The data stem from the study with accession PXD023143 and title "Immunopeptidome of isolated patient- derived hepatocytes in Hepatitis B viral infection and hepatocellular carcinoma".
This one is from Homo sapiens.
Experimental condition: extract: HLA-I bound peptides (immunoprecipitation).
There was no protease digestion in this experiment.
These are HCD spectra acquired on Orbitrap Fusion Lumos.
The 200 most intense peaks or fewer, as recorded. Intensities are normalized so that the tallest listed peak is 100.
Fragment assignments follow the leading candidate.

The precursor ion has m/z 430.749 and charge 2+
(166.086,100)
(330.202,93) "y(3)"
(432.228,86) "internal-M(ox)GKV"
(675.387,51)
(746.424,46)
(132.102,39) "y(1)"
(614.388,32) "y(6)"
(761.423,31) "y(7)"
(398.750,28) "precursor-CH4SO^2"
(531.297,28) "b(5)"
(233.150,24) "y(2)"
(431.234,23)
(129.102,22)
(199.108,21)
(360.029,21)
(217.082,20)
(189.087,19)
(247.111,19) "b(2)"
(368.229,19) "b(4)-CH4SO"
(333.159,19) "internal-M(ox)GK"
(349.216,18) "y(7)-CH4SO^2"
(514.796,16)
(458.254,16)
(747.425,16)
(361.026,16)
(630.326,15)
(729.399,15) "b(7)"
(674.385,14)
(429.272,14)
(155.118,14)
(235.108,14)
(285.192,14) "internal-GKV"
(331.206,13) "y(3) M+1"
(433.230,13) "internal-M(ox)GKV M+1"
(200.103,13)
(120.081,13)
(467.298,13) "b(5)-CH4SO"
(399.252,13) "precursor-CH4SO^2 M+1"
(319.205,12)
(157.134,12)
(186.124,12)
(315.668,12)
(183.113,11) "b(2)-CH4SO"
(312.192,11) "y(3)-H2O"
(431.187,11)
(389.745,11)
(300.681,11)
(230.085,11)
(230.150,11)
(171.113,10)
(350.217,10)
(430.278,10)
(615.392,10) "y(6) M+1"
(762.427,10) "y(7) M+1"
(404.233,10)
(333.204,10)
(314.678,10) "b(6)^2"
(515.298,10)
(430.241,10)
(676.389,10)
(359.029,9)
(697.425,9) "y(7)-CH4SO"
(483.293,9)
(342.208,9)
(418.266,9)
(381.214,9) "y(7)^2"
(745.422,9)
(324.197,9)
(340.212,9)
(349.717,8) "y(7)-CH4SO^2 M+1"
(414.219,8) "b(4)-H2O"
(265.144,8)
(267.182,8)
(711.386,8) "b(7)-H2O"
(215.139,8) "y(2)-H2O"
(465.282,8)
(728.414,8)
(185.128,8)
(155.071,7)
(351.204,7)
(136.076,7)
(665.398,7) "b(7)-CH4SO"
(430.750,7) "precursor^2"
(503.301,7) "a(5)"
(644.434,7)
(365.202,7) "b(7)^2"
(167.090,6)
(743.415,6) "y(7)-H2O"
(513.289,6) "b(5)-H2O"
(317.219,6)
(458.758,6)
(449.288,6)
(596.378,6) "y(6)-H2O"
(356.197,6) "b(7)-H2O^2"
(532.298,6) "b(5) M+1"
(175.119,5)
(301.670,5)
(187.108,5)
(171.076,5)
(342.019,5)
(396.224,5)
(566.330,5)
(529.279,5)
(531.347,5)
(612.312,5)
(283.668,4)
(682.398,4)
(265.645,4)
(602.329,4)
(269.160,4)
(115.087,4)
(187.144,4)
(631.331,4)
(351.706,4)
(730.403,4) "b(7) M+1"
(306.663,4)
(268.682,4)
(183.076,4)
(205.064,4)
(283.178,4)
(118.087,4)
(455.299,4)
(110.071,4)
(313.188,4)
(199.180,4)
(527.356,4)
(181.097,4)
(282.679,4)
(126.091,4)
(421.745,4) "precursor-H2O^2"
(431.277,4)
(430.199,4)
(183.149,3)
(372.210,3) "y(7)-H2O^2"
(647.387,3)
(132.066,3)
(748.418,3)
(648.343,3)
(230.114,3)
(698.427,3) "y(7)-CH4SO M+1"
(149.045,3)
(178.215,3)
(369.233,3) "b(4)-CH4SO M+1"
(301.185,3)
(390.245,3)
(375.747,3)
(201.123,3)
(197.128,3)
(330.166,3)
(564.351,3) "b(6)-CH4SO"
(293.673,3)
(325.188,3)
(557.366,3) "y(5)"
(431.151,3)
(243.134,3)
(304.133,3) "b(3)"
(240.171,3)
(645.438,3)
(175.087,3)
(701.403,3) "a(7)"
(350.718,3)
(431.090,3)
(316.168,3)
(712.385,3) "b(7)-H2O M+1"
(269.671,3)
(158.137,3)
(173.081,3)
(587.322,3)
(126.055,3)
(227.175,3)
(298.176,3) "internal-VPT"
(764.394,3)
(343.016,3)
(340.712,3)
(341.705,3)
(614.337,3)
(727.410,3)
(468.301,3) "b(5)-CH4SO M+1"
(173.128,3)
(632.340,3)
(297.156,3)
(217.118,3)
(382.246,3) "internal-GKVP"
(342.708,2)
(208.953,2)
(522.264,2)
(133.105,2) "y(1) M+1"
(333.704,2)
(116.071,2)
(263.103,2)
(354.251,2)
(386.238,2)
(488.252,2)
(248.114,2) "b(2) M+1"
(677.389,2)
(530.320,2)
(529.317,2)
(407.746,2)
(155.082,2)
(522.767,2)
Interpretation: VM(ox)GKVPTI - 0.99
PTMs: oxidation on M2
Formula: C38H69N9O11S
Calculated monoisotopic mass: 859.4837 Da
Matched intensity: 39%
Bonds covered: 6 of 7
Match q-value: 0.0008
Source protein: Adenylyl cyclase-associated protein 1 (CAP1, Q01518)
Organism: Homo sapiens
Order not shown by the fragments: K4-V5